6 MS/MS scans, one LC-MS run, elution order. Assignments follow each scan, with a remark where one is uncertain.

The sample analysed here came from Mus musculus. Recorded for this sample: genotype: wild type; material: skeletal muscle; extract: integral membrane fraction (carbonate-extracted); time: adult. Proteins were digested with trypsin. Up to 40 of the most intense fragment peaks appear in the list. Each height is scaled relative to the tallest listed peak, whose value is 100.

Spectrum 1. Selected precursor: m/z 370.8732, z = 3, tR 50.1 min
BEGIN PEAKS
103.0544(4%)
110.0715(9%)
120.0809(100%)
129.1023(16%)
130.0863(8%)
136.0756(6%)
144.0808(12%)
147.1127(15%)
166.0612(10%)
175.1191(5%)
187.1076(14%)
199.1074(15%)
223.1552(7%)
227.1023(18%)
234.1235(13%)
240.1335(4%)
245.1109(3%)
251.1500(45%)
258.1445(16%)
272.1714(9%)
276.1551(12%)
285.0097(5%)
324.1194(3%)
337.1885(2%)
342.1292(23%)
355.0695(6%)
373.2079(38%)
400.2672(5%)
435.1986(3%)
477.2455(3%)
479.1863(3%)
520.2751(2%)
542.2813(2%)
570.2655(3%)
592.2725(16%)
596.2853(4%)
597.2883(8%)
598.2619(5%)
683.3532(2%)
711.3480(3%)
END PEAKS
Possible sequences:
1. RYS[+27.9949]YLKPR - speculative
2. [+27.9949]-RYSYLKPR - speculative
Localization is not certain.
Fragment assignments (first sequence):
- 136.08: immonium Y
- 175.12: y1
- 272.17: y2
- 400.27: y3
- 435.20: b3
- 570.27: a4
- 598.26: b4
- 683.35: a5
- 711.35: b5

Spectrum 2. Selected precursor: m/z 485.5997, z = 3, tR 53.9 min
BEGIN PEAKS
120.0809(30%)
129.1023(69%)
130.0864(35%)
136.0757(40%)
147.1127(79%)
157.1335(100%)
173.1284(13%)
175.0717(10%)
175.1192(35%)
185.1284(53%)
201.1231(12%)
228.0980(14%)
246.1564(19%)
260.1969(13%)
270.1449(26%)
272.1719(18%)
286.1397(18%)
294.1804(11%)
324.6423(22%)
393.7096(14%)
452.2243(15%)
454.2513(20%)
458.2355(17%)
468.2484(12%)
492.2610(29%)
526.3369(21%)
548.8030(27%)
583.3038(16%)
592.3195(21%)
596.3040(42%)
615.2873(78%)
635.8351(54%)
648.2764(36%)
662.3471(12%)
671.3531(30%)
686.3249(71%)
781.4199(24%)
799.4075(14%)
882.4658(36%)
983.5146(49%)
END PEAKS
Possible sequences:
1. LASSLTTK[+57.0215]GASSFK - good
Fragment assignments:
- 120.08: immonium F
- 129.10: y1-H2O
- 130.09: y1-NH3
- 147.11: y1
- 157.13: a2
- 173.13: SL-CO internal
- 175.07: SS internal
- 185.13: b2
- 201.12: SL internal
- 270.14: y5++
- 294.18: y2
- 468.25: y4
- 492.26: y9++
- 548.80: y10++
- 592.32: y11++
- 596.30: y6
- 635.84: y12++
- 662.35: y13-H2O++
- 671.35: y13++
- 781.42: y7
- 882.47: y8
- 983.51: y9

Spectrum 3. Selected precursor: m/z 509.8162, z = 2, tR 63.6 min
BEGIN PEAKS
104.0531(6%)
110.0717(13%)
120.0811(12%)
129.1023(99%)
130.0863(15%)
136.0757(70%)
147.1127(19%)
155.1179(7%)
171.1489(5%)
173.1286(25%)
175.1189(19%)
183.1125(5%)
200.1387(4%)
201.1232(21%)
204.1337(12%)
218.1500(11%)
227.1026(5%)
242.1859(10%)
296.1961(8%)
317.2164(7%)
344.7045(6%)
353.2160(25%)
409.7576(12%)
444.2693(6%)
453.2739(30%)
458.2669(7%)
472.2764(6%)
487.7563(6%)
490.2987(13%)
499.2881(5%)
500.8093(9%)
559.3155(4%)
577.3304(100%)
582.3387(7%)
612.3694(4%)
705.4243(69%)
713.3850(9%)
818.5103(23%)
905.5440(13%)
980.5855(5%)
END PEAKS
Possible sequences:
1. LSIKSTTLR - firm
Fragment assignments:
- 173.13: a2
- 175.12: y1
- 183.11: b2-H2O
- 201.12: b2
- 242.19: IK internal
- 296.20: b3-H2O
- 344.70: y6-NH3++
- 353.22: y6++
- 409.76: y7++
- 444.27: y8-H2O++
- 453.27: y8++
- 490.30: y4
- 500.81: p-H2O++
- 559.32: y5-H2O
- 577.33: y5
- 612.37: b6-H2O
- 705.42: y6
- 818.51: y7
- 905.54: y8

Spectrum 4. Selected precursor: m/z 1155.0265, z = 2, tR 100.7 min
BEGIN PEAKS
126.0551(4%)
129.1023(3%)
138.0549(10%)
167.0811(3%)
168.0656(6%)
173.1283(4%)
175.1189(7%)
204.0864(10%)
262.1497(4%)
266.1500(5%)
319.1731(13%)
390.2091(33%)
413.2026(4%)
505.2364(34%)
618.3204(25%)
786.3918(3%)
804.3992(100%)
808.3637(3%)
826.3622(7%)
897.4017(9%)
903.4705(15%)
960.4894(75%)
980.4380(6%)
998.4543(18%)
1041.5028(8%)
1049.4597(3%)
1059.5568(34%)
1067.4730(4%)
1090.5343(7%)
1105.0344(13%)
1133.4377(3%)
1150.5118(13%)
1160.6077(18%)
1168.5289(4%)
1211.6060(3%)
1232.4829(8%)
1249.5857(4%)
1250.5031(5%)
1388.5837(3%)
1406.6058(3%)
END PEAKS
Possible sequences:
1. VASEQSSHATC[+47.9847]TVGVWIDAGSR - good
Fragment assignments:
- 175.12: y1
- 262.15: y2
- 319.17: y3
- 390.21: y4
- 505.24: y5
- 618.32: y6
- 786.39: y7-H2O
- 804.40: y7
- 808.36: b8-H2O
- 826.36: b8
- 897.40: b9
- 903.47: y8
- 960.49: y9
- 980.44: b10-H2O
- 998.45: b10
- 1059.56: y10
- 1160.61: y11
- 1232.48: b12-H2O
- 1250.50: b12
- 1388.58: b14-H2O

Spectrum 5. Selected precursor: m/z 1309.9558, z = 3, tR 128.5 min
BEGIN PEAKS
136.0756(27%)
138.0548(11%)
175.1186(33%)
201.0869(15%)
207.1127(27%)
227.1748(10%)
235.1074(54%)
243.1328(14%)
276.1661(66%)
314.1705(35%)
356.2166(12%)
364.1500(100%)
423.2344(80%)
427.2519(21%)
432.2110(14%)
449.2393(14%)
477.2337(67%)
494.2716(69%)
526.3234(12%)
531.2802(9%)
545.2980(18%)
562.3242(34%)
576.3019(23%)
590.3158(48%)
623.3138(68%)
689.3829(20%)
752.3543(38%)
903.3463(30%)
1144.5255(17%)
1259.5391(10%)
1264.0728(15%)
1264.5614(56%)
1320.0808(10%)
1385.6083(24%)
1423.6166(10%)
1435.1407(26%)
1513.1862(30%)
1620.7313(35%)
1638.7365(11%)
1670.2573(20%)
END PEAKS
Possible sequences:
1. YAELLVSQGVVNQPEYEEEISKYDKIC[+47.9847]EEAFTR - tentative
Fragment assignments:
- 136.08: immonium Y
- 175.12: y1
- 201.09: AE internal
- 207.11: a2
- 227.17: LL internal
- 235.11: b2
- 243.13: EL internal
- 276.17: y2
- 314.17: AEL internal
- 356.22: ELL internal
- 364.15: b3
- 423.23: y3
- 427.25: AELL internal
- 449.24: a4
- 477.23: b4
- 494.27: y4
- 562.32: a5
- 590.32: b5
- 623.31: y5
- 689.38: b6
- 752.35: y6
- 903.35: y7
- 1144.53: y9
- 1620.73: y13-NH3

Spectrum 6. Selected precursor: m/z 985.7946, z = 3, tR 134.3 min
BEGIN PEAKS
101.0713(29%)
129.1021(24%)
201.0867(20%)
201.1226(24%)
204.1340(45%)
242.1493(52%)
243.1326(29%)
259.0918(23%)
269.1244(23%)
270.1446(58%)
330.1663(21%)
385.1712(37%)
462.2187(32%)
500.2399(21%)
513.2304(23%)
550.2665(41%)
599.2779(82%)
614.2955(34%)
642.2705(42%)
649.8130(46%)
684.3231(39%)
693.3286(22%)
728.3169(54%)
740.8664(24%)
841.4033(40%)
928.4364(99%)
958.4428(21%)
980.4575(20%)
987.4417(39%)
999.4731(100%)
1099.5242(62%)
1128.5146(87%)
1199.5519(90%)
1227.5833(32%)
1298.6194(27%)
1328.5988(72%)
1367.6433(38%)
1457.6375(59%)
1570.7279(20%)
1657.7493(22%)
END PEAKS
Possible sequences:
1. [+27.9949]-QIDQEKSELQASLEEAEASLEHEEGK - good
Fragment assignments:
- 101.07: immonium Q
- 129.10: y1-H2O
- 201.09: EA internal
- 201.12: SL internal
- 204.13: y2
- 242.15: a2
- 243.13: EL internal
- 259.09: EE internal
- 270.14: b2
- 330.17: SEL internal
- 385.17: b3
- 462.22: y4
- 500.24: y9++
- 513.23: b4
- 550.27: b9++
- 599.28: y5
- 614.30: b10++
- 642.27: b5
- 649.81: b11++
- 684.32: b12-H2O++
- 693.33: b12++
- 728.32: y6
- 740.87: b13-H2O++
- 841.40: y7
- 928.44: y8
- 999.47: y9
- 1099.52: b9
- 1128.51: y10
- 1199.55: y11
- 1227.58: b10
- 1298.62: b11
- 1328.60: y12
- 1367.64: b12-H2O
- 1457.64: y13
- 1570.73: y14
- 1657.75: y15